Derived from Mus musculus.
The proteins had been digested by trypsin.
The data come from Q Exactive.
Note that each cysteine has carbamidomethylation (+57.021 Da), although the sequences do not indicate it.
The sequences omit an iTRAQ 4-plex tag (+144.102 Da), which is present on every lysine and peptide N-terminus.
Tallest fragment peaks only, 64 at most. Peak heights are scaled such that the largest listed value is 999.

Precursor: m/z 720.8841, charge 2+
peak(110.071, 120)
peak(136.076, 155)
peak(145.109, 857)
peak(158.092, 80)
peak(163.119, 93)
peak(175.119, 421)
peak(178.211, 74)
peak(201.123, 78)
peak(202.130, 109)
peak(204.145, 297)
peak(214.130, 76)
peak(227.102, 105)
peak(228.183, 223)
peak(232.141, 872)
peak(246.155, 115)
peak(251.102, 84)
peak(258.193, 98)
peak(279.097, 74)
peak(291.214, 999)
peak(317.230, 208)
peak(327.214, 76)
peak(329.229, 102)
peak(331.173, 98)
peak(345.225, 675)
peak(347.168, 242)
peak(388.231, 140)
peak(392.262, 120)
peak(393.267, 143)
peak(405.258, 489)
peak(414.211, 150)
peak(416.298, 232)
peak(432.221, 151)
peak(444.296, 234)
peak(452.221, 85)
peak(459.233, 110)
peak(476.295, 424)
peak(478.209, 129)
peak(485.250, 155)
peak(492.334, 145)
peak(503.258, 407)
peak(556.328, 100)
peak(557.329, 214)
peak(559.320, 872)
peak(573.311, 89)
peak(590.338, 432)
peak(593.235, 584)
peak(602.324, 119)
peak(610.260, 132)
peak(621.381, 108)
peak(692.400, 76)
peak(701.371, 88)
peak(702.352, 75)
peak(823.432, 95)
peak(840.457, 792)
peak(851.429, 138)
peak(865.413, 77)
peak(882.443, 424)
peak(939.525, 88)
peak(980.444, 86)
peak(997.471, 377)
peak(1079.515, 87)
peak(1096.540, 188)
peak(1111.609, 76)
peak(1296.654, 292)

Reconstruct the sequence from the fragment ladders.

Precursor m/z 720.8841, charge 2+, neutral mass 1439.754 Da.

We read the y series from the C-terminus, starting from water plus a proton (19.018):
y1 291.214: +272.196 = K(+144.10)
y2 405.258: +114.044 = N
y3 476.295: +71.037 = A
y4 590.338: +114.043 = N
y6 882.443: +292.105 = a mass that would fit E + Y
y7 997.471: +115.028 = D
y8 1096.540: +99.069 = V
How far from the last y ion to MH+? 344.22 = a mass that would fit L/I + S, or T + V, after taking off the terminal +144.10

b ions: N-terminus first, starting mass one proton (1.007):
b1 232.141: +231.134 = S with the terminal +144.10
b2 345.225: +113.084 = L/I
b3 444.296: +99.071 = V
b4 559.320: +115.024 = D
b6 851.429: +292.109 = a mass that would fit E + Y

From these steps alone: SLVD[292.109 Da]NANK. L stands for leucine or isoleucine, which have the same mass.

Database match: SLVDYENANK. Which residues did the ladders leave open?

292.109 Da is YE, whose residues add up to 292.106.
Peptide mass: 1439.750 Da (calculated).

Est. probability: 99%
Fragment matches:
291.214  y1
405.258  y2
476.295  y3
590.338  y4
882.443  y6
997.471  y7
1096.540  y8
232.141  b1
345.225  b2
444.296  b3
559.320  b4
851.429  b6
388.231  y2-NH3
573.311  y4-NH3
701.371  y5-H2O
702.352  y5-NH3
865.413  y6-NH3
980.444  y7-NH3
1079.515  y8-NH3
327.214  b2-H2O
204.145  a1
317.230  a2
416.298  a3
823.432  a6
251.102  DY-CO internal
279.097  DY internal
136.076  immonium Y
145.109  intact tag